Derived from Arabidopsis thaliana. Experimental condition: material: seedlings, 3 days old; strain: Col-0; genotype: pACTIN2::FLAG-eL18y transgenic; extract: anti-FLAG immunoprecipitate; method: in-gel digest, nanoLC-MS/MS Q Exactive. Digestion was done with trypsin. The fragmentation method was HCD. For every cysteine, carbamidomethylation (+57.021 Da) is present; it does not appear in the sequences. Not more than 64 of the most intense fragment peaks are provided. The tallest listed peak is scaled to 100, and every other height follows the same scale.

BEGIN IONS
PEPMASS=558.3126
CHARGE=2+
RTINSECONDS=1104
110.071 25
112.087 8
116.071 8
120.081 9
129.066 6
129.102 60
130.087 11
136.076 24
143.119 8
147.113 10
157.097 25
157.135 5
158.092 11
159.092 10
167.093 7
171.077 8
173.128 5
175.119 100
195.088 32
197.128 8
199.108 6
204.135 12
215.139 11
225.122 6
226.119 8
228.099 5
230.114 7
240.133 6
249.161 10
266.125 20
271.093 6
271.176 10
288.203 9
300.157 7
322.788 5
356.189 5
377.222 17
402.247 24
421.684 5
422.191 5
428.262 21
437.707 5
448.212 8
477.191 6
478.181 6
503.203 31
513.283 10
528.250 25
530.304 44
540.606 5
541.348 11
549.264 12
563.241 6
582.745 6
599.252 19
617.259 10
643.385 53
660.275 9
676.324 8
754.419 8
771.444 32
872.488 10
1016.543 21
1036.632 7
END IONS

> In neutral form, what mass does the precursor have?
By the relation M = (m/z − 1.00728) × 2, M is 1114.611 Da.

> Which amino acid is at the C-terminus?
Arginine, symbol R.

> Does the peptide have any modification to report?
None to report.

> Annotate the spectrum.
immonium R-NH3 = 112.087; a2 = 129.102; b2 = 157.097; y1-NH3 = 158.092; y1 = 175.119; b3-H2O = 226.119; internal-TQ = 230.114; y2-NH3 = 271.176; y2 = 288.203; internal-LQN = 356.189; y3 = 402.247; y4-NH3 = 513.283; y4 = 530.304; y5 = 643.385; y6-NH3 = 754.419; y6 = 771.444; y7 = 872.488; y9 = 1016.543

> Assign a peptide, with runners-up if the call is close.
* VGSTQLQNIR [near certain]

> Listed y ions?
y1, y2, y3, y4, y5, y6, y7 and y9.

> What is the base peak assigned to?
The m/z 175.119 peak is y1, meaning the last residue (R), charge 1+.

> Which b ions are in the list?
b2.

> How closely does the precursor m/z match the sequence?
Calculated m/z: 558.3120; error: +1.1 ppm.